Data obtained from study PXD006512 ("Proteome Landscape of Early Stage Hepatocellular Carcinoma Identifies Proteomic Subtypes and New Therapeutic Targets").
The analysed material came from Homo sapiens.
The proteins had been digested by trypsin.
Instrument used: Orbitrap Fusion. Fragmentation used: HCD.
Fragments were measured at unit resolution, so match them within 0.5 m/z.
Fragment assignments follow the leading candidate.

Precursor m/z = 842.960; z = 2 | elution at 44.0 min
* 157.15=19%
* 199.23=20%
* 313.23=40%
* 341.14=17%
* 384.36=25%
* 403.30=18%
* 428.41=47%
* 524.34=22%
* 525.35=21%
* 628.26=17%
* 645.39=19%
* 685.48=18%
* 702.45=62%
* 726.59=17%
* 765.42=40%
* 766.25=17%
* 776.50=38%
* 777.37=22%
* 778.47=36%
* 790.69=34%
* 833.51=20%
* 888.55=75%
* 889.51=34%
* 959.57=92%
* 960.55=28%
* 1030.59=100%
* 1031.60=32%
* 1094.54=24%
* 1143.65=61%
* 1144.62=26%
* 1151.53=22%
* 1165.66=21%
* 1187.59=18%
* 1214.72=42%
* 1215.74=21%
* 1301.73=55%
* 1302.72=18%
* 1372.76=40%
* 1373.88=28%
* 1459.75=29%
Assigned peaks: y10 (1030.59) | y9 (959.57) | y8 (888.55) | y7 (702.45) | y11 (1143.65) | y13 (1301.73) | y12 (1214.72) | b3 (313.23) | y14 (1372.76) | y8 13C (889.51) | y10 13C (1031.60) | y9 13C (960.55) | y14 13C (1373.88) | y11 13C (1144.62) | b4 (384.36) | b6-H2O (524.34) | y12 13C (1215.74) | y6 (645.39) | a2 (157.15) | y4 (403.30) | y13 13C (1302.72) | y7-NH3 (685.48) | b8 (726.59)
Interpretation: ALQASALAAWGGK[Carbamidomethyl]AANK
Estimated confidence: 70%